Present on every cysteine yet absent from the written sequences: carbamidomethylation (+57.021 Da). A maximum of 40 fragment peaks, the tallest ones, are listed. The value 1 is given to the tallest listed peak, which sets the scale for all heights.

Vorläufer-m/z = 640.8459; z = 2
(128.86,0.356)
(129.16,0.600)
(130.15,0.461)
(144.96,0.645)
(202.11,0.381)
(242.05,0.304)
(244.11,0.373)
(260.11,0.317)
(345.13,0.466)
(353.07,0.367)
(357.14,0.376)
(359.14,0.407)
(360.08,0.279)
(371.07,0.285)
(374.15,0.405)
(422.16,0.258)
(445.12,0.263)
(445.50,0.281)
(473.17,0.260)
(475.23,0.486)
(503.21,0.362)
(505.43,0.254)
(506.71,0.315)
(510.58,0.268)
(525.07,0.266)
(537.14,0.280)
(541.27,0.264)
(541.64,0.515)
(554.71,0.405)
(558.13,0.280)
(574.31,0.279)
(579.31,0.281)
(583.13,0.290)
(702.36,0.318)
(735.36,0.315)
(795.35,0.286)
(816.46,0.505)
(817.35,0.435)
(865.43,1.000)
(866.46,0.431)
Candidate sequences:
- TADKYNITNLK | 0.99
Elemental formula: C56H93N15O19; Theoretical neutral mass: 1279.6772 Da; Precursor error: +0.0 ppm; Matched intensity: 31%; Bond coverage: 5 of 10; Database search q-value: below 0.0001; Source protein: Substrate-binding region of ABC-type glycine betaine transport system (Tery_1458, Q115S6); Position in protein: 128-138; Neutral mass: 1279.677 Da
Labelled peaks: a2 at 144.96 | y2-H2O at 242.05 | y2 or a3 at 260.11 | y3 at 374.15 | y4 at 475.23 | y9++ at 554.71 | b5 at 579.31 | y6 at 702.36 | y7 at 865.43 | y7 13C at 866.46

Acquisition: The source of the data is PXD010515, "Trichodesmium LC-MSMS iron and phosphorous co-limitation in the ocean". Species: Trichodesmium erythraeum IMS101. Recorded for this sample: strain: IMS101. The proteins underwent trypsin digestion. Mass spectrometer: Orbitrap Fusion. Fragment m/z values are accurate only to about 0.5.